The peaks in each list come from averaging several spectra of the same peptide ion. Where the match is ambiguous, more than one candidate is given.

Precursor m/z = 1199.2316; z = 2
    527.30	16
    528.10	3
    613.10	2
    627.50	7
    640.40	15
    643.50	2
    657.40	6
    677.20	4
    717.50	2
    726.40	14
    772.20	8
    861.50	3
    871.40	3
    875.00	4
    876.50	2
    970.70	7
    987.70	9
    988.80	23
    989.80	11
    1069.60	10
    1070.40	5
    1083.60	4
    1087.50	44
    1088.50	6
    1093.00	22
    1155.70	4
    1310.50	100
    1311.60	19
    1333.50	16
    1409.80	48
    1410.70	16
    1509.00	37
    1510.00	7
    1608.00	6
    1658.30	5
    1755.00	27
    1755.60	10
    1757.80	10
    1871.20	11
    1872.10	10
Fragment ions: 527.30: y5, 640.40: y6 +L, 1310.50: y12, 1409.80: y13 +V, 1509.00: y14 +V, 1608.00: y15 +V, 1755.00: y16 +F, 1093.00: y20(2+), 643.50: b6, 988.80: b9 +FVV, 1087.50: b10 +V, 1757.80: b16, 1871.20: b17 +L, 772.20: b7-H2O, 871.40: b8-H2O, 970.70: b9-H2O, 1069.60: b10-H2O, 861.50: a8, 989.80: b9+i, 1070.40: b10-H2O+i, 1088.50: b10+i, 1311.60: y12+i, 1410.70: y13+i, 1510.00: y14+i, 1872.10: b17+i
Putative peptide: LVPFSVFVVVPFAELLLPIAVK, 90%
Intensity explained: 83% | Source protein: LETM1 domain-containing protein mdm28, mitochondrial (mdm28, O13920) | Position in protein: 162-183 | Protein's organism: Schizosaccharomyces pombe | Order not shown by the fragments: L1-V2, P3-V6, P11-L16, P18-K22

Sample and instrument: The specimen is from Schizosaccharomyces pombe. Tandem mass spectra were obtained by CID. Fragment tolerance: 0.5 m/z.